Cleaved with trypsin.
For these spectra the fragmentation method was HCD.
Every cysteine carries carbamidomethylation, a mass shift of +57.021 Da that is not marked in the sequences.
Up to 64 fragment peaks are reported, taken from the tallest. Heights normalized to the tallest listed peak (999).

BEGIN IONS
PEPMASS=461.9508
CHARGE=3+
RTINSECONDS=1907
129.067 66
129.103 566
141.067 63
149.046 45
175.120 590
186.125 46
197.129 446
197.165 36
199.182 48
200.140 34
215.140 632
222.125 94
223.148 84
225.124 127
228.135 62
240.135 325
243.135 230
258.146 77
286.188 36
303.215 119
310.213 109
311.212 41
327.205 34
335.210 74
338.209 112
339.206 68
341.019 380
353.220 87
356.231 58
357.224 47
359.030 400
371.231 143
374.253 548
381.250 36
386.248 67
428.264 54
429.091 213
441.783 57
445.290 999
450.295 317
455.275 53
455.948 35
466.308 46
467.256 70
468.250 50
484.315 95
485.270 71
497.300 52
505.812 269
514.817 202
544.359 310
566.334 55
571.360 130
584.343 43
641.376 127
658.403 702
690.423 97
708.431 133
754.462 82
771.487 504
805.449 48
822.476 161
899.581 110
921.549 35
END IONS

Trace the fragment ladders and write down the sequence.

Precursor at m/z 461.9508 and 3+, hence neutral mass 1382.831 Da.

y-ion ladder, read starting at the C-terminus, from H2O plus a proton (19.018):
y1 175.120: +156.102 = R
y2 303.215: +128.095 = K
y3 374.253: +71.038 = A
y4 445.290: +71.037 = A
y5 544.359: +99.069 = V
y6 658.403: +114.044 = N
y7 771.487: +113.084 = L/I
y8 899.581: +128.094 = K
Step from the final y ion to the whole peptide (MH+): 484.26 = residues not identified by this step

Combined: {484.26}KLNVAAKR. These steps give only the mass of each gap. Mass does not tell L from I, so L stands for either.

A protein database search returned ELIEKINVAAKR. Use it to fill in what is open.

484.26 Da is ELIE, whose residues add up to 484.253.
Whole peptide: calculated 1382.825 Da, measured 1382.831.

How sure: 99%
Annotation:
- 175.120: y1
- 200.140: int. AK
- 215.140: a2
- 223.148: y4^2+
- 225.124: b2-H2O
- 228.135: int. IN
- 240.135: int. EK-H2O
- 243.135: b2
- 258.146: int. EK
- 286.188: y2-NH3
- 303.215: y2
- 327.205: int. INV
- 338.209: b3-H2O
- 353.220: int. IEK-H2O
- 356.231: int. KIN
- 357.224: y3-NH3
- 371.231: int. IEK
- 374.253: y3
- 386.248: y7^2+
- 428.264: y4-NH3
- 441.783: y8-NH3^2+
- 445.290: y4
- 450.295: y8^2+
- 455.948: parent-H2O^3+
- 467.256: b4-H2O
- 484.315: int. LIEK
- 505.812: y9-H2O^2+
- 514.817: y9^2+
- 544.359: y5
- 571.360: y10^2+
- 641.376: y6-NH3
- 658.403: y6
- 708.431: b6-H2O
- 754.462: y7-NH3
- 771.487: y7
- 822.476: b7-H2O
- 899.581: y8
- 921.549: b8-H2O